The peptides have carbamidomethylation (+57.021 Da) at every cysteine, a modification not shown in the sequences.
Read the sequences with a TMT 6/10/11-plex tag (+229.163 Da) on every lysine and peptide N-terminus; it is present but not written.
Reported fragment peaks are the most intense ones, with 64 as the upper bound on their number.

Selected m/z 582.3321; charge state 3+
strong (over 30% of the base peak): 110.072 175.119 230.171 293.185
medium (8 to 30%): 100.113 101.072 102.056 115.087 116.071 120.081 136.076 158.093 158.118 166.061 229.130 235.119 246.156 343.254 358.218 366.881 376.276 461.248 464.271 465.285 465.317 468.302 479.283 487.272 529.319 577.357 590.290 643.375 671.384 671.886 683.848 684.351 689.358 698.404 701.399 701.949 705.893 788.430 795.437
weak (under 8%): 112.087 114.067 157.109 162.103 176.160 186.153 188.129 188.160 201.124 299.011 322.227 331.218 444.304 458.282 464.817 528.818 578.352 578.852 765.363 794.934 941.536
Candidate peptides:
1) TIRDLEVVEGSAAR (prob. 99%)
Molecular formula: C71[13C]4H130N21[15N]O25 | Precursor mass error: +3.6 ppm | Bond coverage: 10 of 13 | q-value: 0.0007 | Precursor neutral mass: 1743.974 Da | Order taken from the database: R3-D4, L5-E6, S11-A12
Peaks accounted for: 175.12 y1, 246.16 y2, 461.25 y5, 590.29 y6, 689.36 y7, 788.43 y8, 331.22 b1, 444.30 b2, 358.22 b4++, 479.28 b6++, 528.82 b7++, 578.35 b8++, 671.38 b10++, 157.11 y1-H2O, 158.09 y1-NH3, 229.13 y2-NH3, 698.40 b4-NH3, 705.89 b11-H2O++, 102.06 immonium E, 112.09 immonium R-NH3, 230.17 whole tag, 529.32 b7++ isotope, 578.85 b8++ isotope, 671.89 b10++ isotope

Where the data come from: Sample source (organism): Mus musculus. Digested with trypsin. How were the spectra acquired? On Q Exactive, using HCD.